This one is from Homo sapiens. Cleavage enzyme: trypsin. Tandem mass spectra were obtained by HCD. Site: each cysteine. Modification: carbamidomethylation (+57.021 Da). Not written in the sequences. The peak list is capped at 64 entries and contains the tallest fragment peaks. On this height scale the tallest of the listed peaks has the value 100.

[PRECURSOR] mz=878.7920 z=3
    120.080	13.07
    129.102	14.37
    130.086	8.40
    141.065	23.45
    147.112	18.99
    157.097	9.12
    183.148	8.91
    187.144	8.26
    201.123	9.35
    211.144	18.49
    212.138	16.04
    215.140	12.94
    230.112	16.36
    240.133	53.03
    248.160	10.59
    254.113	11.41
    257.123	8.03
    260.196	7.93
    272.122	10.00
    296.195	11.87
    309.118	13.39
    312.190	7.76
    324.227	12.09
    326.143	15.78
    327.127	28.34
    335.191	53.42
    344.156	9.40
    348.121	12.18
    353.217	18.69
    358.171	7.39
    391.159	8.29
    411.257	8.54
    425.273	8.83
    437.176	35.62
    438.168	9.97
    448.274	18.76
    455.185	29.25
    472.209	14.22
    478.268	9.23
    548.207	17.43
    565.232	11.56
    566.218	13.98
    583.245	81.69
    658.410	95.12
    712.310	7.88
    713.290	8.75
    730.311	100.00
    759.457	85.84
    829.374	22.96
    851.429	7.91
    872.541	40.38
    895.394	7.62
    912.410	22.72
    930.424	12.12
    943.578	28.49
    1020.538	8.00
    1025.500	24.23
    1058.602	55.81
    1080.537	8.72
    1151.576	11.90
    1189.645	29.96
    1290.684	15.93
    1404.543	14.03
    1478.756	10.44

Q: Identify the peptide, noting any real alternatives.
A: (-17.03)-QNTQQFVTLISTTMDAITPLISTK (high)

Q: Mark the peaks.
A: F immonium = 120.080 | y1-H2O+ = 129.102 | y1-NH3+ = 130.086 | y1+ = 147.112 | int. PL-CO = 183.148 | int. TL-CO = 187.144 | int. VT = 201.123 | int. PL = 211.144 | int. TL = 215.140 | int. TQ = 230.112 | y2+ = 248.160 | int. QQ = 257.123 | b3-H2O+ = 309.118 | int. ITP = 312.190 | int. PLI = 324.227 | int. NTQ-H2O = 326.143 | b3+ = 327.127 | y3+ = 335.191 | int. NTQ = 344.156 | int. TMD = 348.121 | int. TQQ = 358.171 | int. PLIS = 411.257 | int. ITPL = 425.273 | b4-H2O+ = 437.176 | y4+ = 448.274 | b4+ = 455.185 | b5-H2O+ = 565.232 | b5-NH3+ = 566.218 | b5+ = 583.245 | y6+ = 658.410 | b6-NH3+ = 713.290 | b6+ = 730.311 | y7+ = 759.457 | b7+ = 829.374 | y8+ = 872.541 | b8-H2O+ = 912.410 | b8+ = 930.424 | y9+ = 943.578 | b9-H2O+ = 1025.500 | y10+ = 1058.602 | y11+ = 1189.645 | y12+ = 1290.684

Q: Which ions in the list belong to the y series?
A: y1, y2, y3, y4, y6, y7, y8, y9, y10, y11 and y12.

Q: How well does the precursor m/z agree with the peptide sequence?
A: Calculated m/z: 878.7947; error: -3.1 ppm.